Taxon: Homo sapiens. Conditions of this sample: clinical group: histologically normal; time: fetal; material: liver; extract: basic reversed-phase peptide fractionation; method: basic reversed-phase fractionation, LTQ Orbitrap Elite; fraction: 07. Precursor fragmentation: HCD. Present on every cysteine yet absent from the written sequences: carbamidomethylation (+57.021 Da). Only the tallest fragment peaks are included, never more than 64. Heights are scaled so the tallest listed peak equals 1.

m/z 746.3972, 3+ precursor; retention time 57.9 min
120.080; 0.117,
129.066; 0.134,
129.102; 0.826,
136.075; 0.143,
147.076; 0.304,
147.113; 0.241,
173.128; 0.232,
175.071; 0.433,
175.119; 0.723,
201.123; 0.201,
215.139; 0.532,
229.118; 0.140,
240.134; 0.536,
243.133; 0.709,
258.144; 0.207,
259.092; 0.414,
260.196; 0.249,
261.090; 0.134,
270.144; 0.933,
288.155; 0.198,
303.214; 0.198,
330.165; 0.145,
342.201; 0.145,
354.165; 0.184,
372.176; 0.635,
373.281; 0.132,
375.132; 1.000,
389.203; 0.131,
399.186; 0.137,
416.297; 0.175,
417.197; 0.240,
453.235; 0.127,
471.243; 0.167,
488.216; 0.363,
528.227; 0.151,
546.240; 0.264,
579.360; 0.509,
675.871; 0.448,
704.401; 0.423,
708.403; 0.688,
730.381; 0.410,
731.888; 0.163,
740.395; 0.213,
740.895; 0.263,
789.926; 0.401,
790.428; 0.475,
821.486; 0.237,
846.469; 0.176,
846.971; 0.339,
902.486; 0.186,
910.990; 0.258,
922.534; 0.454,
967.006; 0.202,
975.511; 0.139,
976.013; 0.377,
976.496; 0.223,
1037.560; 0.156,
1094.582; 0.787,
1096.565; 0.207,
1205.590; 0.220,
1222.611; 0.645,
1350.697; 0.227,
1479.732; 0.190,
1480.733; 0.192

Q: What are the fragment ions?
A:
m/z 175.119: y_1
m/z 303.214: y_2
m/z 416.297: y_3
m/z 579.360: y_4
m/z 708.403: y_5
m/z 821.486: y_6
m/z 922.534: y_7
m/z 1037.560: y_8
m/z 1094.582: y_9
m/z 675.871: y_11++
m/z 740.395: y_12++
m/z 789.926: y_13++
m/z 846.469: y_14++
m/z 910.990: y_15++
m/z 975.511: y_16++
m/z 175.071: b_2
m/z 288.155: b_3
m/z 417.197: b_4
m/z 546.240: b_5
m/z 967.006: y_16-NH3++
m/z 270.144: b_3-H2O
m/z 399.186: b_4-H2O
m/z 528.227: b_5-H2O
m/z 147.076: a_2
m/z 389.203: a_4
m/z 173.128: internal SL-CO
m/z 201.123: internal SL
m/z 215.139: internal TI
m/z 229.118: internal VE
m/z 240.134: internal EK-H2O
m/z 243.133: internal LE
m/z 258.144: internal EK
m/z 259.092: internal EE
m/z 330.165: internal SLE
m/z 342.201: internal EIV
m/z 354.165: internal LEE-H2O
m/z 372.176: internal LEE
m/z 471.243: internal EEIV
m/z 136.075: immonium Y
m/z 740.895: y_12++ iso1
m/z 790.428: y_13++ iso1
m/z 846.971: y_14++ iso1

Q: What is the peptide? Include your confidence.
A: SSLEEIVEKQGDTIEYLKR
Probability correct: 0.99
Also possible: nothing close